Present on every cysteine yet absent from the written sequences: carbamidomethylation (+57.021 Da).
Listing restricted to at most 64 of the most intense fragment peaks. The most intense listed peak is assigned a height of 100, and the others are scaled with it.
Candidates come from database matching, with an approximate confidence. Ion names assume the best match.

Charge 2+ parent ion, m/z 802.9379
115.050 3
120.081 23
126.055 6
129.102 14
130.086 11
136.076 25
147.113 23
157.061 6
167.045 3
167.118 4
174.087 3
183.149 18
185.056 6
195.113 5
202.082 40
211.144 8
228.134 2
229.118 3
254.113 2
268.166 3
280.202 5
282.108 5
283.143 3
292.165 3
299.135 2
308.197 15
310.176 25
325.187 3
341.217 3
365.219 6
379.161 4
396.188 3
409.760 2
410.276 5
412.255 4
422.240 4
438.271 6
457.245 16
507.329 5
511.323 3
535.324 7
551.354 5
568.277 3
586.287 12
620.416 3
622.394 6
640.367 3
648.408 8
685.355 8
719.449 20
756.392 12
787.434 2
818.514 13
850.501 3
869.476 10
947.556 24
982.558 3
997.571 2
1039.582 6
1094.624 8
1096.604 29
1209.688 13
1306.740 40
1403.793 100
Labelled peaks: 147.113 (y1), 310.176 (y2), 457.245 (y3), 586.287 (y4), 685.355 (y5), 756.392 (y6), 869.476 (y7), 982.558 (y8), 1039.582 (y9), 1096.604 (y10), 1209.688 (y11), 1306.740 (y12), 1403.793 (y13), 202.082 (b2), 299.135 (b3), 396.188 (b4), 129.102 (y1-H2O), 130.086 (y1-NH3), 292.165 (y2-H2O), 568.277 (y4-H2O), 185.056 (b2-NH3), 282.108 (b3-NH3), 379.161 (b4-NH3), 174.087 (a2), 115.050 (int GG), 167.118 (int PP-CO), 183.149 (int PL-CO), 195.113 (int PP), 211.144 (int PL), 228.134 (int LGG), 229.118 (int VE), 268.166 (int PLG), 308.197 (int PPL), 325.187 (int PLGG), 341.217 (int LGGL), 365.219 (int PPLG), 422.240 (int NPPL), 438.271 (int PLGGL), 535.324 (int PPLGGL), 551.354 (int PLGGLL), 120.081 (imm F), 136.076 (imm Y)
Putative peptide: SNPPLGGLLAVEFYK
How sure: almost certain, 99%
Molecular formula: C76H117N17O21 | Mass error: +0.2 ppm | Share of listed intensity explained: 80% | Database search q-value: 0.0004 | Order taken from the database: S1-N2

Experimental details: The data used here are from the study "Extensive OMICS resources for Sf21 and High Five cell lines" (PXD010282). Species listed for the study: Spodoptera frugiperda and Trichoplusia ni. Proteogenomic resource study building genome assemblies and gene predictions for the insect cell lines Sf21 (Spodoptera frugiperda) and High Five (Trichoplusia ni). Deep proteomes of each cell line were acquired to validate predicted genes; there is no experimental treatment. The protease here was trypsin. The peak lists were processed by MaxQuant, which moves fragments of known charge to their 1+ m/z.